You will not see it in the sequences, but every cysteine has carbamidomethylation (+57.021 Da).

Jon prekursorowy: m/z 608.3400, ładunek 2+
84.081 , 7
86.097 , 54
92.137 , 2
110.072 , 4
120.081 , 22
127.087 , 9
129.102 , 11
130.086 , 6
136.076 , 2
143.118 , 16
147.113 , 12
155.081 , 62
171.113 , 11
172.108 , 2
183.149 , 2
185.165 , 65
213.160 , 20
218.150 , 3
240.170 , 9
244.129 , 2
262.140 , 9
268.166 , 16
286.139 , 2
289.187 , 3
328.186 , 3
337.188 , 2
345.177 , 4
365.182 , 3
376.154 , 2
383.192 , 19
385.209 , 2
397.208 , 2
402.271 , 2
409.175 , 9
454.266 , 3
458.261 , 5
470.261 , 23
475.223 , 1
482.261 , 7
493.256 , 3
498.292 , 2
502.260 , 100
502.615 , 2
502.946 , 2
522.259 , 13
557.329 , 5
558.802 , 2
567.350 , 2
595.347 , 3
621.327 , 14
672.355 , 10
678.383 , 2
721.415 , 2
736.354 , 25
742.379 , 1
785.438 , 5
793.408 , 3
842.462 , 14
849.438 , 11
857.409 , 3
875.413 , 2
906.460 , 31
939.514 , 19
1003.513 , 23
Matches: {"VLPGIDVLM[Oxidation]DK": "very strong"}
Mods: oxidation on M9
Error: +6.1 ppm
Share of listed intensity explained: 89%
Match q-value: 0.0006
Protein match: Phosphoglycerate kinase (pgk, A3DBQ0)
Position in protein: 387-397
Observed mass: 1214.665 Da
Stretches of unproven order: none
Peaks accounted for: 502.260 y9^2 | 185.165 a2 | 155.081 int(PG) | 86.097 Imm-L/I | 906.460 y8 | 736.354 y6 | 1003.513 y9 | 470.261 y9-CH4SO^2 | 213.160 b2 | 383.192 int(PGID) | 939.514 y9-CH4SO | 268.166 int(LPG) | 143.118 int(GI-CO) | 842.462 y8-CH4SO | 621.327 y5 | 522.259 y4 | 147.113 y1 | 849.438 y7 | 171.113 int(GI) | 129.102 y1-H2O | 672.355 y6-CH4SO | 409.175 y3 | 127.087 int(PG-CO) | 262.140 y2 | 84.081 Imm-K-NH3 | 482.261 int(PGIDV) | 130.086 y1-NH3 | 458.261 y4-CH4SO | 785.438 y7-CH4SO | 557.329 y5-CH4SO | 345.177 y3-CH4SO | 595.347 b6 | 493.256 y9-H2O^2 | 328.186 int(IDV) | 567.350 a6 | 558.802 y10^2 | 376.154 int(LM[Oxidation]D) | 385.209 int(GIDV) | 244.129 y2-H2O | 286.139 int(GID) | 475.223 int(DVLM[Oxidation])

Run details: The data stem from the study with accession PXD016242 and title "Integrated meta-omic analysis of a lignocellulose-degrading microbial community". Experimental condition: organism: SEM1b microbial consortium (Ruminiclostridium thermocellum, Coprothermobacter proteolyticus, Methanothermobacter thermautotrophicus and others); material: cells from culture; medium: spruce cellulose medium; time: 38 h. Proteolytic enzyme: trypsin. Run on Q Exactive, fragmented with HCD.